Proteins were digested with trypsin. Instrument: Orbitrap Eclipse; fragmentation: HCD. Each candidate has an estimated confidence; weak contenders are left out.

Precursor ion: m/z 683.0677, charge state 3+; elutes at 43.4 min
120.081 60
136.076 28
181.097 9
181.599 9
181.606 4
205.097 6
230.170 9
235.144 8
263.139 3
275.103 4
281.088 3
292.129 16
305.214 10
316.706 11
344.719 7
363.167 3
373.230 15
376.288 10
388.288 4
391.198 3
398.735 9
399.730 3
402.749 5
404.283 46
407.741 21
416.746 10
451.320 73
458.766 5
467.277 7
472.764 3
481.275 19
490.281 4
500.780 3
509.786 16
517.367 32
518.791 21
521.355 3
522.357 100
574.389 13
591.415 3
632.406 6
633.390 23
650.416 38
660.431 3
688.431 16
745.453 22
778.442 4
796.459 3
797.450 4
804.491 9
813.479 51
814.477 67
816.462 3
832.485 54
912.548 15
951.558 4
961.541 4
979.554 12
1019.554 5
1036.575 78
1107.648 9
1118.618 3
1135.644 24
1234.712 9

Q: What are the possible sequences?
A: (+304.21)-VIGNGSFGVVYQAK(+304.21)
Probability correct: 0.99

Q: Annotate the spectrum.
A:
imm. F	120.08
imm. Y	136.08
internal-FG	205.10
internal-VY-CO	235.14
internal-VY	263.14
internal-YQ	292.13
tag ion	305.21
internal-YQA	363.17
a1	376.29
internal-VYQ	391.20
b1	404.28
y1	451.32
b2	517.37
y2	522.36
b3	574.39
y3-H2O	632.41
y3-NH3	633.39
y3	650.42
b4	688.43
b5	745.45
y4-NH3	796.46
a6	804.49
y4	813.48
b6-H2O	814.48
b6	832.49
y5	912.55
a7	951.56
b7-H2O	961.54
b7	979.55
b8-NH3	1019.55
b8	1036.58
a9	1107.65
b9-NH3	1118.62
b9	1135.64
b10	1234.71

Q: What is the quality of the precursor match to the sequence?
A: Error +2.6 ppm vs. calculated m/z 683.0659.

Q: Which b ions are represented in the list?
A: b1, b2, b3, b4, b5, b6, b7, b8, b9 and b10.

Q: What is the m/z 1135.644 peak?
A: m/z 1135.644 represents b9, namely the first 9 residues (VIGNGSFGV), charge 1+.